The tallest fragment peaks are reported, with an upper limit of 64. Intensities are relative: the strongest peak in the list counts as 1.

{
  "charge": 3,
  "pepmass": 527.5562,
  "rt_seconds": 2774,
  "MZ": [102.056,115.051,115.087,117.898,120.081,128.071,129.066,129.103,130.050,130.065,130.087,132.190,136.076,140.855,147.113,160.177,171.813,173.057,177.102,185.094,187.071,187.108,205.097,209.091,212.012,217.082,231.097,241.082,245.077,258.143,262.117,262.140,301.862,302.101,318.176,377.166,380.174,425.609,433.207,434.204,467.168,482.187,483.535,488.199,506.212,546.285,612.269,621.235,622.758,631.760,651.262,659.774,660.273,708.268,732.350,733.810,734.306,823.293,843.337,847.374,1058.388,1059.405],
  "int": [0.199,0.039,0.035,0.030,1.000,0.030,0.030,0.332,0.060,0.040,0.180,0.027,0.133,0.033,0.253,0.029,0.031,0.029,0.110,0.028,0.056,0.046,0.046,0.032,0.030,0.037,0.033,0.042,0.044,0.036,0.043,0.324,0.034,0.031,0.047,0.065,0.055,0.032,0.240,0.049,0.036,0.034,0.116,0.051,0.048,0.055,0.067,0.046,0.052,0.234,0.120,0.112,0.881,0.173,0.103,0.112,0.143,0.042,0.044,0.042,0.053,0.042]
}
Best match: GGFGPRDADSDEN(deam)DK
Chance of being right: 0.99
Alternative assignments: none
Modified residues: deamidation on N13 | Formula: C63H93N19O29 | Precursor error: +5.1 ppm | Share of listed intensity explained: 71% | Cleavages seen: 10 of 14 | Source protein: Pumilio homolog 1 (PUM1, Q14671) | Protein's organism: Homo sapiens | Observed mass: 1579.647 Da
Ion assignments:
m/z 147.113: y1
m/z 262.140: y2
m/z 377.166: y3
m/z 506.212: y4
m/z 621.235: y5
m/z 708.268: y6
m/z 823.293: y7
m/z 631.760: y11^2
m/z 733.810: y13^2
m/z 115.051: b2
m/z 262.117: b3
m/z 660.273: b13^2
m/z 129.103: y1-18
m/z 130.087: y1-17
m/z 488.199: y4-18
m/z 622.758: y11-18^2
m/z 651.262: b13-18^2
m/z 177.102: internal GF-28
m/z 187.071: internal DA
m/z 205.097: internal GF
m/z 217.082: internal DE-28
m/z 245.077: internal DE
m/z 302.101: internal DAD
m/z 102.056: imm E
m/z 120.081: imm F
m/z 734.306: y13^2 13C
Probably mixed in: AAKEAMEDGEIDGNK (3+), giving y3 318.176, y4 433.207, y5 546.285, y7 732.350, y8 847.374

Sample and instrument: The specimen is from Homo sapiens. enzyme=trypsin. MS/MS fragmentation: HCD.